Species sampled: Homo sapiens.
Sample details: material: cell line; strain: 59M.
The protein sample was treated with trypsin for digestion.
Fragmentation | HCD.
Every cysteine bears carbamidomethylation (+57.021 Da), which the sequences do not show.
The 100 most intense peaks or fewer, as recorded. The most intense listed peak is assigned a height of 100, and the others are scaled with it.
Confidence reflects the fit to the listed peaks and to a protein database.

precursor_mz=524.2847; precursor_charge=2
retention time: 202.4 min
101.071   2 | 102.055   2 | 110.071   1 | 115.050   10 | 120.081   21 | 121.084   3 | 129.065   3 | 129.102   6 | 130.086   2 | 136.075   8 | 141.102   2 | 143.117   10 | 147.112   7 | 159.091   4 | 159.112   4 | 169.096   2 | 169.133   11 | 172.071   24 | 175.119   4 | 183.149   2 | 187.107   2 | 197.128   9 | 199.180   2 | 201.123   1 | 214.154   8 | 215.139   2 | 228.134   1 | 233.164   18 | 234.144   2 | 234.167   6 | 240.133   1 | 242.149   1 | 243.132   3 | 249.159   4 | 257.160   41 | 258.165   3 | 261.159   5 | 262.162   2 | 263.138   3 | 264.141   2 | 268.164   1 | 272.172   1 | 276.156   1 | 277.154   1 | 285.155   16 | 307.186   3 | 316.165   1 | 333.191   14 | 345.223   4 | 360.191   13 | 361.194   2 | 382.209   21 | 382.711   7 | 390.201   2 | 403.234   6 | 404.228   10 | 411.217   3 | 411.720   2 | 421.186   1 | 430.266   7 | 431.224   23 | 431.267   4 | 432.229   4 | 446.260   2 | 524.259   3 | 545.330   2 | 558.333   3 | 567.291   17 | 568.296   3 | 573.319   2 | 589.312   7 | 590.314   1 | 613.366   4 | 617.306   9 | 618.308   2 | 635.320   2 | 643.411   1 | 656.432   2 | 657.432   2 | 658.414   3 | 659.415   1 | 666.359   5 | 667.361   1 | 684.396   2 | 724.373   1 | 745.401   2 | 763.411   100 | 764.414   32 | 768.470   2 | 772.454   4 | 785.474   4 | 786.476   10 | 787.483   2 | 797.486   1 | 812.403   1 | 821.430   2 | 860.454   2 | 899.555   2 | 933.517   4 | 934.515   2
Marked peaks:
mz,ion
115.050,b1
129.102,y1-H2O
130.086,y1-NH3
136.075,immonium Y
147.112,y1
159.091,immonium W
169.133,int(PV-CO)
172.071,b2
197.128,int(PV)
257.160,a3
258.165,a3 13C
263.138,int(VY)
268.164,int(GIP)
285.155,b3
316.165,y2-NH3
333.191,y2
360.191,int(PVY)
361.194,int(PVY) 13C
382.209,b4
404.228,y3
421.186,int(YAW)
567.291,y4
568.296,y4 13C
617.306,int(PVYAW)
618.308,int(PVYAW) 13C
666.359,y5
667.361,y5 13C
763.411,y6
764.414,y6 13C
933.517,y8
934.515,y8 13C
Proposed peptides:
1) [Carbamyl]-AGIPVYAWK, 0.99
Modified residues: carbamylation on the N-terminus
Formula: C51H74N12O12
Matched intensity: 60%
Bonds covered: 8 of 8
From protein: Adenosylhomocysteinase (AHCY, P23526)
Order not shown by the fragments: none